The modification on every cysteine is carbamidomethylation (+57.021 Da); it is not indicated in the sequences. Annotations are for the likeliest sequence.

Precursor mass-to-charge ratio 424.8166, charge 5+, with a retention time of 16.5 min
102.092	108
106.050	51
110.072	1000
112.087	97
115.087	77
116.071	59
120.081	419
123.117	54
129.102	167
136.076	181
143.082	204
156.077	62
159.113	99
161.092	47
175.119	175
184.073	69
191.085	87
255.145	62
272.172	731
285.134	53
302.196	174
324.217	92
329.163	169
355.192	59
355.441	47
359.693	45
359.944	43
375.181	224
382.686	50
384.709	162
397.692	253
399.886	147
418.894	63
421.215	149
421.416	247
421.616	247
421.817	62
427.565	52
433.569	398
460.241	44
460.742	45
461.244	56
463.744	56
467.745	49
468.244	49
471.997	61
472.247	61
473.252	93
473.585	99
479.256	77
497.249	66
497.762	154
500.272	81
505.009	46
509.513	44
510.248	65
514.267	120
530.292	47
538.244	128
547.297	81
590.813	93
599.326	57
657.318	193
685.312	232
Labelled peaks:
y1 175.119
y2 272.172
y7^2 384.709
y11^2 599.326
y11^3 399.886
y12^3 433.569
y13^3 479.256
b3 375.181
b4 538.244
b5 685.312
y2-NH3 255.145
y9-NH3^2 497.762
y10-NH3^2 547.297
y11-NH3^2 590.813
a2 191.085
a4 510.248
a5 657.318
precursor-H2O^5 421.215
precursor-NH3^5 421.416
internal FH 285.134
internal PGRGE 497.249
H immonium 110.072
R-NH3 immonium 112.087
F immonium 120.081
Y immonium 136.076
precursor-NH3^5 iso1 421.616
precursor-NH3^5 iso2 421.817
Interpretation: SMRYFHTSVSRPGRGEPR (90%)
Chemical formula: C90H142N32O26S
Calculated monoisotopic mass: 2119.0494 Da
Bond coverage: 8 of 17
Residues whose order the peaks leave open: S1-R3, S8-R11, P12-E16

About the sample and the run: The sample was taken from Homo sapiens. Recorded for this sample: strain: EBV-transformed B-lymphoblastoid cell line; material: cells; medium: RPMI with 10% fetal calf serum; extract: HLA-DQ bound peptides, anti-DQ affinity purification and acid elution; method: nano-LC C18, Q Exactive data-dependent acquisition, positive mode. Fragmentation | HCD.